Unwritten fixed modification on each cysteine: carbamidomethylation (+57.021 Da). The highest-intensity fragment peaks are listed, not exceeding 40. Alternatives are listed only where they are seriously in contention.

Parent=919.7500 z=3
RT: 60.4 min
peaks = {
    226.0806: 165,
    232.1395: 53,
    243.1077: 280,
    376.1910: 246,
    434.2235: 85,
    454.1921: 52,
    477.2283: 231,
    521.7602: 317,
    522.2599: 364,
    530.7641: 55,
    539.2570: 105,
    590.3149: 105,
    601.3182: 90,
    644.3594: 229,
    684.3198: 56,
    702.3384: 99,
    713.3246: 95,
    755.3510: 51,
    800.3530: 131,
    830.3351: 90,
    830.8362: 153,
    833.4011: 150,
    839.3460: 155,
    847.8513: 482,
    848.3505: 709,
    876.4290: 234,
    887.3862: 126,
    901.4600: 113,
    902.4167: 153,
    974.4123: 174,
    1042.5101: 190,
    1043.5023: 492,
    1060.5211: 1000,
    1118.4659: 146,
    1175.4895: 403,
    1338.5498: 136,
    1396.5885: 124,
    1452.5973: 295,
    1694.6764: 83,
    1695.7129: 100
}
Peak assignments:
| m/z | ion |
|---|---|
| 232.1395 | y2 |
| 376.1910 | y4 |
| 539.2570 | y5 |
| 713.3246 | y7 |
| 800.3530 | y8 |
| 887.3862 | y9 |
| 974.4123 | y10 |
| 1118.4659 | y12 |
| 1175.4895 | y13 |
| 1338.5498 | y14 |
| 1452.5973 | y16 |
| 1694.6764 | y18 |
| 847.8513 | y18++ |
| 839.3460 | y18-NH3++ |
| 243.1077 | int(GGQ) |
| 848.3505 | y18++ iso1 |
Proposed peptides:
  GGGQYFAKPRNQGGYGGSSSSSSYGSGR picked at isotope +1 [probable]
PTMs: none
Chemical formula: C115H170N38O42
Matched intensity: 44%
Observed mass: 2756.228 Da (M+1 peak)

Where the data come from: Material from Homo sapiens was analysed. Sample details: material: glioblastoma cell line cells. These are HCD spectra.